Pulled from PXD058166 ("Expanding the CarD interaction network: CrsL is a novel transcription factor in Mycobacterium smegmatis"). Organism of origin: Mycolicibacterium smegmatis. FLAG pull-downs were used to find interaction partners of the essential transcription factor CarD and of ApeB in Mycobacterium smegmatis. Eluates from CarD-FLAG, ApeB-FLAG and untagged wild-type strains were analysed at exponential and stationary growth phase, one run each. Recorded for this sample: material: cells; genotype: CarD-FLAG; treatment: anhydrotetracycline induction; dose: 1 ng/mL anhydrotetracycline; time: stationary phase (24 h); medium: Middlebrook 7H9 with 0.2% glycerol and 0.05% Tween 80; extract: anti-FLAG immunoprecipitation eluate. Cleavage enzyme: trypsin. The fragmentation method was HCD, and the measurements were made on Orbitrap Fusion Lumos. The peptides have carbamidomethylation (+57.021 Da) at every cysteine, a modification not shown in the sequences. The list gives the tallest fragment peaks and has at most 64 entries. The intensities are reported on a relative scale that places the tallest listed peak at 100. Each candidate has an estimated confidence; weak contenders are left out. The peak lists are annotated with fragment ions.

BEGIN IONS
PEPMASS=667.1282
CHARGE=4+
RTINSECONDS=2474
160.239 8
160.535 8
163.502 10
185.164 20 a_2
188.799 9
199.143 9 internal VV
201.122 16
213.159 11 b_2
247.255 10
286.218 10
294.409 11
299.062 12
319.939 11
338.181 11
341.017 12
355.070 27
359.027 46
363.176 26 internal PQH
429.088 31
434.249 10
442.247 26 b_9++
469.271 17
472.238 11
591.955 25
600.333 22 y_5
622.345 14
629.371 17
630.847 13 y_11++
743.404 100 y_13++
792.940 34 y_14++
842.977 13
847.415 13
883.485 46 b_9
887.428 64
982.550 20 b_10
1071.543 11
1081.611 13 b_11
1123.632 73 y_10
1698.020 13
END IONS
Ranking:
* VLKSPVGSDVVVPQHPVLDVPVEQK 0.90
PTMs: none
Elemental formula: C121H201N31O36
Calculated monoisotopic mass: 2664.4851 Da
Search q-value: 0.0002
From protein: Choline/carnitine/betaine transporter (MSMEI_1843, I7F9R6)
Precursor neutral mass: 2664.484 Da
Residues whose order the peaks leave open: V1-L2, K3-D9, P13-Q14, P16-V20, P21-K25